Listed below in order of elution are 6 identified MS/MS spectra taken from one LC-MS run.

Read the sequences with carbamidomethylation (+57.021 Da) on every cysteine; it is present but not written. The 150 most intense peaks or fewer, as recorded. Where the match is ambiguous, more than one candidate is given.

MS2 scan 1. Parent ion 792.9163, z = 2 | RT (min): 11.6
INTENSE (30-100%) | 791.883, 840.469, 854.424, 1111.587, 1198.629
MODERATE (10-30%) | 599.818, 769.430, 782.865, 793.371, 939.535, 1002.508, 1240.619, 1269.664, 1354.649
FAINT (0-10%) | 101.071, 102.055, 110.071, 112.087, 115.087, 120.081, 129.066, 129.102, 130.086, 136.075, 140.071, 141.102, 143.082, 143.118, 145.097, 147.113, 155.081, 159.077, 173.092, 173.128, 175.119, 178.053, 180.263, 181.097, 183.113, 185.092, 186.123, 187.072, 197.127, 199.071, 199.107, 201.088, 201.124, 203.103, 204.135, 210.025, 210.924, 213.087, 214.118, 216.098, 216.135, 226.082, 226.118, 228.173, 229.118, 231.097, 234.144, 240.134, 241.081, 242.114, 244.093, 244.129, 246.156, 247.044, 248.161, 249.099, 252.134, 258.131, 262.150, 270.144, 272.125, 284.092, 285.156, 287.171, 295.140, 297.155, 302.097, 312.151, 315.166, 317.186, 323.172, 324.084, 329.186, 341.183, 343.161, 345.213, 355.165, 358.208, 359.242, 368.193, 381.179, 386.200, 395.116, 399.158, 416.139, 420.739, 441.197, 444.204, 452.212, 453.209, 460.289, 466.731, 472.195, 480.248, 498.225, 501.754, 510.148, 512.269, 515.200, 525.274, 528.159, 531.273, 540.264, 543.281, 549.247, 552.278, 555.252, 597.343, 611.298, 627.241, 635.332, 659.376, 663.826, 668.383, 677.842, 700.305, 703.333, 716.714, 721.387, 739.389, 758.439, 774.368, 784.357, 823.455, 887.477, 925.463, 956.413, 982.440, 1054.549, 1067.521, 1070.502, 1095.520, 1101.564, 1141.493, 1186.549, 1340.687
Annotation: 102.055 immonium E, 115.087 int AA-CO, 129.102 y(1)-H2O, 130.086 y(1)-NH3, 143.082 int AA, 145.097 a(2), 147.113 y(1), 155.081 b(2)-H2O, 159.077 int AD-CO, 173.092 b(2), 181.097 int PT-H2O, 185.092 int DP-CO, 187.072 int AD, 197.127 int PV, 199.107 int PT, 201.124 int EV-CO, 213.087 int DP, 214.118 int AAA, 216.135 a(3), 226.118 b(3)-H2O, 229.118 int EV, 240.134 int AAP, 244.129 b(3), 248.161 y(2), 285.156 int AAAA, 287.171 a(4), 297.155 b(4)-H2O, 315.166 b(4), 345.213 y(3), 358.208 a(5), 368.193 b(5)-H2O, 386.200 b(5), 441.197 int PVDE, 501.754 y(9)(2+), 531.273 y(5), 540.264 int PVDEV, 599.818 y(11)(2+), 611.298 b(13)-H2O(2+), 635.332 y(12)(2+), 659.376 y(6), 758.439 y(7), 887.477 y(8), 925.463 b(10), 1002.508 y(9), 1101.564 y(10), 1198.629 y(11), 1269.664 y(12), 1340.687 y(13)
First choice: TAAAAPVDEVKADPTK isolated at M+1 [0.99]
Bonds covered: 13 of 15 | Source protein: leucine--tRNA ligase (PPAR00522_LOCUS6220, A0A7S0UUZ6) | Residues the ladder does not order: T1-A2, A12-D13

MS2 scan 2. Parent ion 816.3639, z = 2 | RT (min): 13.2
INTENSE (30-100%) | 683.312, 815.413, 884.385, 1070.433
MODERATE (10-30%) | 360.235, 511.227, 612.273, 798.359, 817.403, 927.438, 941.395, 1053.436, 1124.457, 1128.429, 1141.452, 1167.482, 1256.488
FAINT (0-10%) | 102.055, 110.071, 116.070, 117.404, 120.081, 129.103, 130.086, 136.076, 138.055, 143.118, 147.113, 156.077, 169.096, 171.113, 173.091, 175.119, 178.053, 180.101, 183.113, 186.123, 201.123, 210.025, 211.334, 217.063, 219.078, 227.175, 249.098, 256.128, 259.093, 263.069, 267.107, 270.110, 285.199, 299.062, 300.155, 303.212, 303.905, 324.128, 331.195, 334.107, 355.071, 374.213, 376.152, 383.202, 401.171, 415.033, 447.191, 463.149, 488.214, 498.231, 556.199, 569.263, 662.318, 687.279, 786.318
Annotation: 102.055 immonium E, 110.071 immonium H, 156.077 y(1), 227.175 b(2), 267.107 y(2)-NH3, 334.107 int M(ox)DA, 374.213 b(3), 376.152 int LM(ox)D, 383.202 y(3), 447.191 int LM(ox)DA, 463.149 int M(ox)DAE, 498.231 y(4), 569.263 y(5), 683.312 y(6), 941.395 y(8), 1070.433 y(9), 1124.457 y(10)-NH3, 1256.488 y(11)
First choice: LLM(ox)DAEEENADVQH isolated at M+2 [0.99]
Bonds covered: 9 of 13 | Source protein: TRASH domain-containing protein (PPAR00522_LOCUS17349, A0A7S0VFH0) | Residues the ladder does not order: D4-A5, V12-Q13

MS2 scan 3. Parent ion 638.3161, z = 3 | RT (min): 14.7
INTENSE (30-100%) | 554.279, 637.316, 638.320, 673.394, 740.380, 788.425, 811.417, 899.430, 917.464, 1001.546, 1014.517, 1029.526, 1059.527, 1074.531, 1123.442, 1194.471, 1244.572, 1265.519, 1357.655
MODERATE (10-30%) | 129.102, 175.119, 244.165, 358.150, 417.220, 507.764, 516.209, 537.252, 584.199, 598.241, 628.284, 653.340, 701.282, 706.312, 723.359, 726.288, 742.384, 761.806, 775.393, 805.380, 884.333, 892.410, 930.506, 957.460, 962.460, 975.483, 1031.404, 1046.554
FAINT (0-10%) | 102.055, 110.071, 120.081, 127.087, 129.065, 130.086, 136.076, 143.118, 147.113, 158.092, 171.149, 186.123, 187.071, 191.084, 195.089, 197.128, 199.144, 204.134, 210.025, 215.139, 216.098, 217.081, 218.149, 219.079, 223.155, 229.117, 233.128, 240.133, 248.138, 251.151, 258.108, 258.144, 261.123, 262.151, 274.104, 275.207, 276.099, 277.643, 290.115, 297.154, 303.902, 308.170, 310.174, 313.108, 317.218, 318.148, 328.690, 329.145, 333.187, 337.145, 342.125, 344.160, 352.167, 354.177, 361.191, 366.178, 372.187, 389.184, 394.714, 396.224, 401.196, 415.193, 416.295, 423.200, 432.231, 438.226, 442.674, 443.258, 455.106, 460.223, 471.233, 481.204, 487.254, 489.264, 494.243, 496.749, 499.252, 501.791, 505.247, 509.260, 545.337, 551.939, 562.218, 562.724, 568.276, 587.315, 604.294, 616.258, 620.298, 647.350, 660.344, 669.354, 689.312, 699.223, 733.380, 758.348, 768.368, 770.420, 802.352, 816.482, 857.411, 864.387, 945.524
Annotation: 102.055 immonium E, 110.071 immonium H, 136.076 immonium Y, 158.092 y(1)-NH3, 171.149 a(2), 175.119 y(1), 199.144 b(2), 308.170 int GHL, 328.690 y(5)-NH3(2+), 358.150 int YGH, 366.178 int HLD, 394.714 y(6)(2+), 416.295 y(3), 423.200 int GHLD, 471.233 int YGHL, 481.204 int HLDD, 499.252 y(8)-NH3(2+), 507.764 y(8)(2+), 545.337 y(4), 638.320 p(3+), 673.394 y(5), 770.420 y(6)-H2O, 788.425 y(6), 899.430 b(8), 917.464 y(7), 1014.517 y(8), 1244.572 y(10), 1357.655 y(11)
First choice: VVYGHLDDPEN(deam)QELKR [0.99]
Bonds covered: 10 of 15 | Residues the ladder does not order: Y3-H5, L14-K15

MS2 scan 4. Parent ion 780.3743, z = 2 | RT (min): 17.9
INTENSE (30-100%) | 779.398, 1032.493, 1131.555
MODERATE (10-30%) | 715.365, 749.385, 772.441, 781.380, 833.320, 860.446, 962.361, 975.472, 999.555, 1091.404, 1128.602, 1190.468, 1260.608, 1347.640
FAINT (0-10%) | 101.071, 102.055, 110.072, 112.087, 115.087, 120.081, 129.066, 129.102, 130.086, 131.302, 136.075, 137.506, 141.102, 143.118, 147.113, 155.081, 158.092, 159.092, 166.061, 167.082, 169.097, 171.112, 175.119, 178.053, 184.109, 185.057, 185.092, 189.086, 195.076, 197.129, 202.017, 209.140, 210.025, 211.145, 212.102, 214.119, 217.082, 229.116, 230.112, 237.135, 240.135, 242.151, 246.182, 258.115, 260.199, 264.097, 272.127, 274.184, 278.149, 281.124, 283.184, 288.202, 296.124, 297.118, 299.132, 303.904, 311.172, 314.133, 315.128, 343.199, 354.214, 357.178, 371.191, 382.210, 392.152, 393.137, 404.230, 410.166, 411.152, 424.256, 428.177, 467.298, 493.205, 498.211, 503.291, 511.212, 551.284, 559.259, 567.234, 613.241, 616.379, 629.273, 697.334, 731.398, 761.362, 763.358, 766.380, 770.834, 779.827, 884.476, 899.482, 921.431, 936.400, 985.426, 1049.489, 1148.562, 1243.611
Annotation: 102.055 immonium E, 112.087 immonium R-NH3, 143.118 int VA-CO, 158.092 y(1)-NH3, 167.082 int PS-H2O, 171.112 int VA, 175.119 y(1), 184.109 a(2), 185.092 int PS, 189.086 int SE-CO, 195.076 b(2)-NH3, 212.102 b(2), 217.082 int SE, 229.116 int EV, 230.112 int ASA, 281.124 b(3)-H2O, 296.124 int PSE-H2O, 299.132 b(3), 314.133 int PSE, 404.230 y(4), 410.166 b(4)-H2O, 411.152 b(4)-NH3, 428.177 b(4), 503.291 y(5), 567.234 b(6)-NH3, 616.379 y(6), 731.398 y(7), 860.446 y(8), 975.472 y(9), 1032.493 y(10), 1131.555 y(11), 1260.608 y(12), 1347.640 y(13)
First choice: NPSEVGDEDLVASAR isolated at M+1 [0.99]
Bonds covered: 11 of 14 | Source protein: Uncharacterized protein (PPAR00522_LOCUS15713, A0A7S0V7U5) | Residues the ladder does not order: N1-P2, A12-A14

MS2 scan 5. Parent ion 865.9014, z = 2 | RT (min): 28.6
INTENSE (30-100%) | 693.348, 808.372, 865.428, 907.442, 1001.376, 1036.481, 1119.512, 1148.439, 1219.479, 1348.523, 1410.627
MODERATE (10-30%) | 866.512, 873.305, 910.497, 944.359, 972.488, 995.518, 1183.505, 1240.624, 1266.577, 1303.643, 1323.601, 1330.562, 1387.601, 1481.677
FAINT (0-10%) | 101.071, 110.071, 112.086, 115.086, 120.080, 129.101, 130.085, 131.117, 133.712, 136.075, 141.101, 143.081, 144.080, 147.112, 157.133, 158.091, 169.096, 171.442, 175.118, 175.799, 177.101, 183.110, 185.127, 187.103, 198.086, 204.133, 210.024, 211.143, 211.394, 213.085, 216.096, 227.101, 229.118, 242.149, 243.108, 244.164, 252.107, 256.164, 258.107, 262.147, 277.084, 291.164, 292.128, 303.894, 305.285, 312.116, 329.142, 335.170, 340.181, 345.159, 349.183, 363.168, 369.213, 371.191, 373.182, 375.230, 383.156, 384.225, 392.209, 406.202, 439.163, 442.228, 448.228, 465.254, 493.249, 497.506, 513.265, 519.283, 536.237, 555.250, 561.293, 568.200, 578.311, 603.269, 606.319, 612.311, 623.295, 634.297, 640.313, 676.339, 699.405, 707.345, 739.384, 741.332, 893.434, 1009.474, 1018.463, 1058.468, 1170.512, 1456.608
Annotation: 112.086 immonium R-NH3, 120.080 immonium F, 157.133 a(2), 158.091 y(1)-NH3, 175.118 y(1), 185.127 b(2), 198.086 int ASG-H2O, 216.096 int ASG, 256.164 b(3), 262.147 y(2), 292.128 int SGF, 349.183 y(3), 406.202 y(4), 439.163 int SGFM(ox), 519.283 y(5), 606.319 y(6), 693.348 y(7), 808.372 y(8), 907.442 y(9), 1018.463 y(10)-H2O, 1036.481 y(10), 1183.505 y(11), 1323.601 y(13)-CH4SO, 1387.601 y(13), 1481.677 y(15)-CH4SO
First choice: ALASGFM(ox)EVDSSLGSSR isolated at M+1 [0.99]
Bonds covered: 14 of 16 | Source protein: PPM-type phosphatase domain-containing protein (PPAR00522_LOCUS8103, A0A7S0YI47) | Residues the ladder does not order: A1-L2, G5-F6

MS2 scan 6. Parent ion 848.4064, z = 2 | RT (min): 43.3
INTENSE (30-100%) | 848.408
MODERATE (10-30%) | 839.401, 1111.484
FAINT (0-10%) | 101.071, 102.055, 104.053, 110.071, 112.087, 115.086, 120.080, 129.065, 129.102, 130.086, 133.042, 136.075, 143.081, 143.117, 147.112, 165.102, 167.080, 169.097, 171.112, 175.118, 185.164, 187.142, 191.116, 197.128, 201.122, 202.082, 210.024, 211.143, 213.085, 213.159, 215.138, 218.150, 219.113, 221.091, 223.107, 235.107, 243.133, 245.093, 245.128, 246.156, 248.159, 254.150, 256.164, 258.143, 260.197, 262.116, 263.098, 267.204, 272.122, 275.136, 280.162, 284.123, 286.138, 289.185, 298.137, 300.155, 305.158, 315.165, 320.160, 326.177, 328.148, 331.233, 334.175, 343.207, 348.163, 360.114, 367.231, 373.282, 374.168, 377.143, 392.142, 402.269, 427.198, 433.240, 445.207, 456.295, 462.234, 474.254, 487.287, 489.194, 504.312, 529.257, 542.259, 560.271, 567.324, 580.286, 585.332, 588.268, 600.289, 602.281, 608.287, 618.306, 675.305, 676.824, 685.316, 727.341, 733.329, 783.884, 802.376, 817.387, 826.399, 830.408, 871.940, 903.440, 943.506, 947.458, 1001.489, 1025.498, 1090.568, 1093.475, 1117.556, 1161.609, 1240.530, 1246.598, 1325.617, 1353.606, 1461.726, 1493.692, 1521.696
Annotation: 102.055 a(1), 112.087 immonium R-NH3, 120.080 immonium F, 169.097 int PA, 175.118 y(1), 211.143 int LP, 215.138 a(2), 243.133 b(2), 245.128 int PF, 246.156 y(2), 326.177 y(3)-NH3, 343.207 y(3), 456.295 y(4), 567.324 y(5)-H2O, 585.332 y(5), 608.287 b(5), 676.824 y(12)(2+), 727.341 y(13)(2+), 783.884 y(14)(2+), 839.401 p-H2O(2+), 848.408 p(2+), 1001.489 y(9), 1093.475 b(10)-H2O, 1111.484 b(10), 1240.530 b(11), 1325.617 a(12), 1353.606 b(12), 1521.696 b(14)
First choice: EITLESPFGDELPAR plus a sodium ion in place of a proton (+21.982 Da), site not determined [0.90]

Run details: Species: Polytomella sp. SAG 198.80. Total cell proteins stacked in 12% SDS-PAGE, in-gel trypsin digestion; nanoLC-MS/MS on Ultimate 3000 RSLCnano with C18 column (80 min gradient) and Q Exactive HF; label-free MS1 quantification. Conditions of this sample: strain: SAG 198.80; material: cells; medium: HAP medium with acetate (1 gC/L); time: exponential growth phase. Proteins were subjected to digestion with trypsin. Acquired on Q Exactive HF.